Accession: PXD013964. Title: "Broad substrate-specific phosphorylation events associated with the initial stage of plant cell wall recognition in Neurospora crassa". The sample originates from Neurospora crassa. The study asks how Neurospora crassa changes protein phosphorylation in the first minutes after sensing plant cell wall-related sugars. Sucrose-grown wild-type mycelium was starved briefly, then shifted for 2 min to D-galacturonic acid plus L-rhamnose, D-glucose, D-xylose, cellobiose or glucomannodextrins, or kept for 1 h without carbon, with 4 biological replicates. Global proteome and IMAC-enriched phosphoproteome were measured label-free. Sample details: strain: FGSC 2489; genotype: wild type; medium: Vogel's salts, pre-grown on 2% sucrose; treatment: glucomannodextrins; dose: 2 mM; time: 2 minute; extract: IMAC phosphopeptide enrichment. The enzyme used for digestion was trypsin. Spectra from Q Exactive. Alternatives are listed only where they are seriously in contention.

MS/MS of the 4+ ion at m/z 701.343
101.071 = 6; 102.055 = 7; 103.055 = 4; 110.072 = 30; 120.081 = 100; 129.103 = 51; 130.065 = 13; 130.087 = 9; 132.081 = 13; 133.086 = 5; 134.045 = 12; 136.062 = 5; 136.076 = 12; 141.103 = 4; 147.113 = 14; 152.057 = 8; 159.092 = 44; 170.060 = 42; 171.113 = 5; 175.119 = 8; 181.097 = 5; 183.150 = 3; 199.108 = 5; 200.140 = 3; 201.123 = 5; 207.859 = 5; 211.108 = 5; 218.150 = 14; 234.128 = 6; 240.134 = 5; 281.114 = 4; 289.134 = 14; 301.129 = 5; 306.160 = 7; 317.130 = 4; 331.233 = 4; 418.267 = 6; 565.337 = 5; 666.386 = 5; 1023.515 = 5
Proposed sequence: WFDSNYHYVKPTLQDNQTFSLAK
Estimated confidence: 90%
Modifications: none | Molecular formula: C130H184N32O38 | Calculated mass: 2801.3449 Da | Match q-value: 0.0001 | Precursor neutral mass: 2801.343 Da | Order not fixed by the main ion series: W1-Q14, D15-Q17
Fragment annotation: 120.081 (Imm-F); 129.103 (y1-H2O); 159.092 (Imm-W); 110.072 (Imm-H); 147.113 (y1); 218.150 (y2); 136.076 (Imm-Y); 130.087 (y1-NH3); 306.160 (a2); 418.267 (y4); 101.071 (Imm-Q); 199.108 (PT internal); 171.113 (PT-CO internal); 181.097 (PT-H2O internal); 565.337 (y5); 301.129 (YH internal); 666.386 (y6); 1023.515 (y9); 201.123 (y2-NH3); 331.233 (y3); 200.140 (y2-H2O)